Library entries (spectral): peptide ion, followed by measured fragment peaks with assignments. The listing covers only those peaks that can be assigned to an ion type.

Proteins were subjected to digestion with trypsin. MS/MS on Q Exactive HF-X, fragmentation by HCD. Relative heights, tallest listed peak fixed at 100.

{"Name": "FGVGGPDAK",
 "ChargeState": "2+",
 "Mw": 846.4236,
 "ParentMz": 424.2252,
 "mzs": [120.083, 129.104, 130.088, 147.115, 177.105, 200.142, 201.126, 205.100, 212.106, 218.153, 270.112, 304.169, 327.134, 430.233, 487.257, 544.280, 643.349, 700.372],
 "intensities": [100, 30, 9, 14, 9, 9, 3, 20, 2, 10, 3, 2, 3, 5, 6, 38, 12, 23],
 "assignment": ["imm(F)", "y1-18", "y1-17", "y1", "a2", "y2-18", "y2-17", "b2", "internal-GGP", "y2", "internal-GPD", "b3", "internal-GGPD", "y4", "y5", "y6", "y7", "y8"]}
Assignment confidence: 99%

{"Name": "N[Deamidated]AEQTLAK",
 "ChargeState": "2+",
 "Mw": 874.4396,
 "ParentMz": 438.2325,
 "mzs": [101.073, 102.057, 129.104, 130.088, 147.115, 159.078, 169.063, 173.095, 187.074, 197.131, 200.141, 201.090, 201.126, 212.106, 215.142, 218.153, 230.117, 298.107, 316.116, 331.238, 341.150, 359.161, 432.288, 527.213, 542.337, 543.323, 560.348, 658.310, 671.379, 689.391, 760.430],
 "intensities": [6, 13, 30, 16, 30, 100, 4, 6, 40, 2, 5, 5, 10, 2, 2, 27, 3, 4, 7, 11, 9, 4, 22, 2, 7, 13, 26, 4, 16, 56, 13],
 "assignment": ["imm(Q)", "imm(E)", "y1-18", "y1-17", "y1", "a2", "b2-18", "internal-AE-28", "b2", "internal-TL-18", "y2-18", "internal-AE", "y2-17", "internal-QT-18", "internal-TL", "y2", "internal-QT", "b3-18", "b3", "y3", "internal-EQT-18", "internal-EQT", "y4", "b5-18", "y5-18", "y5-17", "y5", "b6", "y6-18", "y6", "y7"]}
Assignment confidence: 99%

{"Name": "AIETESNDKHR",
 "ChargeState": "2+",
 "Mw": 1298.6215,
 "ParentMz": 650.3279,
 "mzs": [102.057, 110.073, 129.114, 157.136, 175.121, 185.131, 203.105, 213.090, 231.100, 243.138, 312.182, 314.176, 378.694, 397.215, 415.224, 440.278, 443.215, 484.736, 493.744, 538.278, 549.258, 555.308, 558.264, 606.301, 614.809, 641.321, 669.349, 756.383, 868.397, 885.427, 986.478, 1097.516, 1107.518, 1115.525],
 "intensities": [4, 5, 3, 100, 29, 49, 3, 7, 6, 3, 24, 13, 3, 6, 4, 19, 2, 4, 25, 4, 32, 6, 47, 3, 10, 23, 10, 35, 3, 19, 41, 11, 6, 43],
 "assignment": ["imm(E)", "imm(H)", "imm(R)", "a2", "y1", "b2", "internal-ET-28", "internal-ET-18", "internal-ET", "internal-IE", "y2", "b3", "y6^2+", "b4-18", "b4", "y3", "y7^2+", "y8-18^2+", "y8^2+", "y4-17", "y9-18^2+", "y4", "y9^2+", "y10-17^2+", "y10^2+", "p-18^2+", "y5", "y6", "y7-17", "y7", "y8", "y9-18", "b10-18", "y9"]}
Assignment confidence: 99%